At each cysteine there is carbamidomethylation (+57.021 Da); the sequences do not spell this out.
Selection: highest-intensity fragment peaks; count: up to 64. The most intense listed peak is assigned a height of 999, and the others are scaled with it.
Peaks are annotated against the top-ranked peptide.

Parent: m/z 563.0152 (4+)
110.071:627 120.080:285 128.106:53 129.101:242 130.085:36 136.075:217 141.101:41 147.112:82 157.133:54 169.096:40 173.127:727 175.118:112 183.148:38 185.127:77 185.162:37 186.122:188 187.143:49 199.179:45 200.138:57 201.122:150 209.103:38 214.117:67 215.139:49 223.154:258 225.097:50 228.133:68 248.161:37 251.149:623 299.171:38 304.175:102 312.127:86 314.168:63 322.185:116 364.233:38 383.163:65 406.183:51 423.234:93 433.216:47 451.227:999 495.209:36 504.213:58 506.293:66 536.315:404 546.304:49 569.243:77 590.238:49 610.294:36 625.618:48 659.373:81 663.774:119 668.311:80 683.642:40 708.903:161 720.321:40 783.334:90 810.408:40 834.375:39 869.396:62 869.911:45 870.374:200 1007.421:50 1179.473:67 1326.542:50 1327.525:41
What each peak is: 175.118 = y1 +R, 406.183 = y3 +AC, 569.243 = y4 +Y, 668.311 = y5 +V, 783.334 = y6 +D, 870.374 = y7 +S, 1007.421 = y8 +H, 504.213 = y8^2+, 1179.473 = y10 +GD, 590.238 = y10^2+, 1326.542 = y11 +F, 663.774 = y11^2+, 720.321 = y12^2+ +I, 869.396 = y15^2+ +ALN, 625.618 = y16^3+ +H, 683.642 = y18^3+ +SS, 201.122 = b2 +TV, 810.408 = b8, 383.163 = y6-H2O^2+, 495.209 = y8-H2O^2+, 173.127 = a2, 157.133 = internal AL-CO, 185.127 = internal AL, 200.138 = internal LN-CO, 209.103 = internal HA, 225.097 = internal SH, 228.133 = internal LN, 299.171 = internal ALN, 312.127 = internal SSH, 322.185 = internal HAL, 110.071 = immonium H, 120.080 = immonium F, 136.075 = immonium Y
Likeliest peptide: TVSSHALNIFGDHSDVYACR
Reliability: firm, 99%
PTMs: only the fixed ones | Elemental formula: C96H145N29O32S | Calculated mass: 2248.0331 Da | Precursor error: -0.6 ppm | Matched intensity: 49% | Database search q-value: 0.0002 | Order not shown by the fragments: T1-V2, A6-N8, G11-D12, A18-C19

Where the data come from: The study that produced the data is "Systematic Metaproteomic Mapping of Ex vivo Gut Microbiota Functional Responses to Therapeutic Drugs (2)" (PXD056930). Sample details: organism: human gut metagenome; material: feces (ex vivo cultured gut microbiota). Protein digestion was performed with trypsin. Fragmentation was carried out by HCD, with Orbitrap Exploris 480 as the instrument.